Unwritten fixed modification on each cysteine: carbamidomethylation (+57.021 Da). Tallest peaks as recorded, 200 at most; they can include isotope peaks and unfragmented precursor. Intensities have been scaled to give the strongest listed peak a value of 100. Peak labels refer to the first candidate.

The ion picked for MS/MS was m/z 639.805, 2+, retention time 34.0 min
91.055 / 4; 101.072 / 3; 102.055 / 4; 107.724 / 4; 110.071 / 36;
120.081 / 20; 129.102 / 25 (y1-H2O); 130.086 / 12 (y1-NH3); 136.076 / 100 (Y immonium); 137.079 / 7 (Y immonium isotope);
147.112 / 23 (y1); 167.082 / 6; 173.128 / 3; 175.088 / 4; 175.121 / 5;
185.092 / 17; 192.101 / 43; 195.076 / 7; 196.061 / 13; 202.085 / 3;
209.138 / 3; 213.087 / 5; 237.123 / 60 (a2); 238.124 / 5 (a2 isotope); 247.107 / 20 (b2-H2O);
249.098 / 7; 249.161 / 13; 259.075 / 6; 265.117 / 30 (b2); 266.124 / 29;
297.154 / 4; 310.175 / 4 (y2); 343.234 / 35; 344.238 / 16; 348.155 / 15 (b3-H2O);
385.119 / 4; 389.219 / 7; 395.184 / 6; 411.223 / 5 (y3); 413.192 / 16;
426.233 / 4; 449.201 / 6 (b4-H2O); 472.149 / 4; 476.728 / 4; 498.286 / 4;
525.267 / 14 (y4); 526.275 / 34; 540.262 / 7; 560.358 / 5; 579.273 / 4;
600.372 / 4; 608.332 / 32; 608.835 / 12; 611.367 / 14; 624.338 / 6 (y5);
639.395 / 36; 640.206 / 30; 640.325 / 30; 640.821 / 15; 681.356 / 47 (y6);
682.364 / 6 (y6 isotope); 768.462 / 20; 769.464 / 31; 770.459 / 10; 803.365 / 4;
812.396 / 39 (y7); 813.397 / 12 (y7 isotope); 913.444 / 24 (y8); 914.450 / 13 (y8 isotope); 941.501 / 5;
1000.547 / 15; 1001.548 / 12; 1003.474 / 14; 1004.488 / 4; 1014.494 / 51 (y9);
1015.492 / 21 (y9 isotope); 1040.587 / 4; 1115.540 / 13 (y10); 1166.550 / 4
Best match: YTTTMGVNTYK
Confidence: 99%
Molecular formula: C56H87N13O19S
Matched intensity: 45%
Bond coverage: 10 of 10
Protein: Complement C1r subcomponent (C1R, P00736)
Residues: 389-399
Precursor neutral mass: 1277.595 Da
Order not fixed by the main ion series: none

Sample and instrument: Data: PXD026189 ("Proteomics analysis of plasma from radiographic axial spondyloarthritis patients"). Species of origin: Homo sapiens. Sample details: material: depleted plasma; treatment: adalimumab; clinical group: axial spondyloarthritis, non-responder. For digestion, trypsin was used. Acquired on Q Exactive HF.